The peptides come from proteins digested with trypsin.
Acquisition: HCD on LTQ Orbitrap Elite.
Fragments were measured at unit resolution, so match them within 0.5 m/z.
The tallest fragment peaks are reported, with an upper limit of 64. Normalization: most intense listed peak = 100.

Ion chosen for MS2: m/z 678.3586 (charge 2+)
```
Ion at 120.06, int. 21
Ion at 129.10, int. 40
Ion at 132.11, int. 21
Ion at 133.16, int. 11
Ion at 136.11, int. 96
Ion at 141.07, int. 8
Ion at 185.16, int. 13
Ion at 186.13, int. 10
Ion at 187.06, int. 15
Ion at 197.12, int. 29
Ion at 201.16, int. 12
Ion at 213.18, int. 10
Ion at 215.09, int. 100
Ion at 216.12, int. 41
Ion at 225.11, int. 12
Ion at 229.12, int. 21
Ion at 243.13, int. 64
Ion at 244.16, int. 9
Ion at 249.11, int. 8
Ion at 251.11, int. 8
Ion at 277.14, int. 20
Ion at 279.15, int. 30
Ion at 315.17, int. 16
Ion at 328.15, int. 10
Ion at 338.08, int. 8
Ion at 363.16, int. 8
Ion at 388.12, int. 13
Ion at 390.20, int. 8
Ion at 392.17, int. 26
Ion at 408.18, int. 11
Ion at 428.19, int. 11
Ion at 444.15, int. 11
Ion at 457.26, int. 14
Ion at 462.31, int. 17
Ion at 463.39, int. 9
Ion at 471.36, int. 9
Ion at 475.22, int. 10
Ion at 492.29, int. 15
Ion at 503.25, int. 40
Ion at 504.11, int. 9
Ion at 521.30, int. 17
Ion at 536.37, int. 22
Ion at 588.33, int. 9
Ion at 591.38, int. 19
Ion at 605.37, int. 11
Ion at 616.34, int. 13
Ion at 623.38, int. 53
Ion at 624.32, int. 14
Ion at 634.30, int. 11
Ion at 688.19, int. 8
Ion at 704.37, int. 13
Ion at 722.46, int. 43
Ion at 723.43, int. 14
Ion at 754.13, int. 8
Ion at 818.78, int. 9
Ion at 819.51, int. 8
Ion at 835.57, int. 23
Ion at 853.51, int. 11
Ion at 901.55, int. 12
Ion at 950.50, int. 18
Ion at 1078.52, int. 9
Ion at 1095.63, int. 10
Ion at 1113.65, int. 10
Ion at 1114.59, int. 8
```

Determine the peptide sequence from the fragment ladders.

Precursor: m/z 678.3586; charge: 2+; neutral mass: 1354.703 Da.

We read the y series from the C-terminus, starting from water plus a proton (19.018):
y1 132.11: +113.09 = L/I
y3 408.18: +276.07 = perhaps E + F, or E + M(+15.99), or L/I + Y (order unknown)
y4 536.37: +128.19 = K/Q
y5 623.38: +87.01 = S
y6 722.46: +99.08 = V
y7 835.57: +113.11 = L/I
y8 950.50: +114.93 = D
y9 1113.65: +163.15 = Y
Last y ion to MH+: 242.06 = perhaps E + L/I, or K/Q + N (order unknown)

b ladder, starting at 1.007 for a proton, read from the N-terminus:
b2 243.13: +242.12 = perhaps E + L/I, or K/Q + N (order unknown)
b4 521.30: +278.17 = perhaps D + Y, or F + M, or M + M(+15.99) (order unknown)
b5 634.30: +113.00 = L/I
b? 1095.63: +461.33 = an open gap
Spacing between the final b ion and MH+ minus water: 242.07 = perhaps E + L/I, or K/Q + N (order unknown)

From b 1095.63, y 408.18 and the neutral mass: 147.09 = F
From b 1095.63, y 132.11 and the neutral mass: 128.98 = E

Sequence with mass gaps: [242.12]YDLVS(K/Q)FEL. Leu and Ile weigh the same, so both are written L.

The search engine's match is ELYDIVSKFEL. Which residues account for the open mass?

EL weighs 242.127, for the gap of 242.12.
The whole peptide comes to 1354.702 Da, against 1354.703 measured.

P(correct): 0.99
Ions assigned: 215.09 = a2, 136.11 = Imm-Y, 243.13 = b2, 623.38 = y5, 722.46 = y6, 503.25 = b4-H2O, 835.57 = y7, 536.37 = y4, 132.11 = y1, 120.06 = Imm-F, 950.50 = y8, 521.30 = b4, 624.32 = y5 isotope, 723.43 = y6 isotope, 616.34 = b5-H2O, 225.11 = b2-H2O, 634.30 = b5, 408.18 = y3, 1113.65 = y9, 1095.63 = b9, 504.11 = b4-H2O isotope, 1078.52 = b9-NH3, 1114.59 = y9 isotope, 390.20 = y3-H2O